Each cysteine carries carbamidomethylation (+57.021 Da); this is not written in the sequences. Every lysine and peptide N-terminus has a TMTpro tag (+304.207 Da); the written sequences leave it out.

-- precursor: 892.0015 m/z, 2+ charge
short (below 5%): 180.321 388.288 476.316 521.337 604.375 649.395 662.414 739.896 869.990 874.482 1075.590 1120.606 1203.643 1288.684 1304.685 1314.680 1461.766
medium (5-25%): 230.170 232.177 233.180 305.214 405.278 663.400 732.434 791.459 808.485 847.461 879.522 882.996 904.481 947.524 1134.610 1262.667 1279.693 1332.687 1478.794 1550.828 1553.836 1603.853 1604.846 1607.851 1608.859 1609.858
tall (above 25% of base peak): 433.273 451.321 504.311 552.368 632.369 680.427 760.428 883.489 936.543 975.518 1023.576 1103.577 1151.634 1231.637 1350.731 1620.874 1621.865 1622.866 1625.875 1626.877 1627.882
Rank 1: QAQQSGAQQTK
Conf.: near certain
Modified residues: only the fixed ones
Monoisotopic mass: 1781.9881 Da
Bonds covered: 10 of 10
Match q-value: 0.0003
Taxon: Mus musculus
Order taken from the database: none
Fragment matches: y1 451.321, y2 552.368, y3 680.427, y4 808.485, y5 879.522, y6 936.543, y7 1023.576, y8 1151.634, y9 1279.693, y10 1350.731, b1 433.273, b2 504.311, b3 632.369, b4 760.428, b5 847.461, b6 904.481, b7 975.518, b8 1103.577, b9 1231.637, b10 1332.687, y3-H2O 662.414, y3-NH3 663.400, y4-NH3 791.459, y8-NH3 1134.610, y9-NH3 1262.667, b10-H2O 1314.680, a1 405.278, a2 476.316, a3 604.375, a4 732.434, a7 947.524, a8 1075.590, a9 1203.643, a10 1304.685, prec-H2O++ 882.996, prec-NH3++ 883.489, whole tag 305.214

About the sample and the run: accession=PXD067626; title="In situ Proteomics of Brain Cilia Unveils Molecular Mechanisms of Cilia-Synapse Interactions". The sample is from Mus musculus. Sample conditions: extract: streptavidin-enriched biotinylated proteins; fraction: fraction 5. Digestion of the proteins employed trypsin. Fragmentation: HCD.